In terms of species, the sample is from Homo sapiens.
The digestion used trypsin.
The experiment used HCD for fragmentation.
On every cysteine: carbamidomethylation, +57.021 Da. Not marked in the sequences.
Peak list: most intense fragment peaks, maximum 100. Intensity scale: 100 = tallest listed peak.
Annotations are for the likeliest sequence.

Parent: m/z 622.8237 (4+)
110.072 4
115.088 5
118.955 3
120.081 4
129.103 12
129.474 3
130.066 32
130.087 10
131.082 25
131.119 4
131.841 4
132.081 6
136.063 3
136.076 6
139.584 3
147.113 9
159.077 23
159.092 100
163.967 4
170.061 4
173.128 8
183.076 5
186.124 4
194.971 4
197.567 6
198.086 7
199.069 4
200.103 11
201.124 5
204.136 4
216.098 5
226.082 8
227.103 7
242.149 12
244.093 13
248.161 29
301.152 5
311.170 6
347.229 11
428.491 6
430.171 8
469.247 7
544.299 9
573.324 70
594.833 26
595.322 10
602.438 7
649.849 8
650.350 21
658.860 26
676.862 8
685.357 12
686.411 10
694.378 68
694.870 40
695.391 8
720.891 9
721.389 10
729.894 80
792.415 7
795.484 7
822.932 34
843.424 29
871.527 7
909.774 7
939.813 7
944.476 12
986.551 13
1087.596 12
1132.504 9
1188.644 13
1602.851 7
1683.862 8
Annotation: y1 (147.113), y2 (248.161), y3 (347.229), y5 (573.324), y6 (686.411), y8 (871.527), y9 (986.551), y10 (1087.596), y10(2+) (544.299), y11 (1188.644), y11(2+) (594.833), y12(2+) (658.860), y13(2+) (694.378), y14(2+) (729.894), y15(2+) (822.932), y17(2+) (944.476), b2 (159.077), b8 (843.424), y1-H2O (129.103), y1-NH3 (130.087), y12-H2O(2+) (649.849), y12-NH3(2+) (650.350), y13-H2O(2+) (685.357), y14-H2O(2+) (720.891), y14-NH3(2+) (721.389), b5-H2O (469.247), a2 (131.082), internal SI-CO (173.128), internal GK (186.124), internal QS-H2O (198.086), internal AQ (200.103), internal SI (201.124), internal QS (216.098), internal NE-H2O (226.082), internal PE (227.103), internal LQ (242.149), internal NE (244.093), internal AQT (301.152), internal NEW (430.171), Imm-W (159.092)
Leading candidate: SALQSINEWAAQTTDGKLPEVTK picked at isotope +1
Confidence: 0.90
Monoisotopic mass: 2486.2653 Da
Backbone bonds with an ion: 15 of 22
Protein match: Serpin H1 (SERPINH1, P50454)
Protein positions: 168-190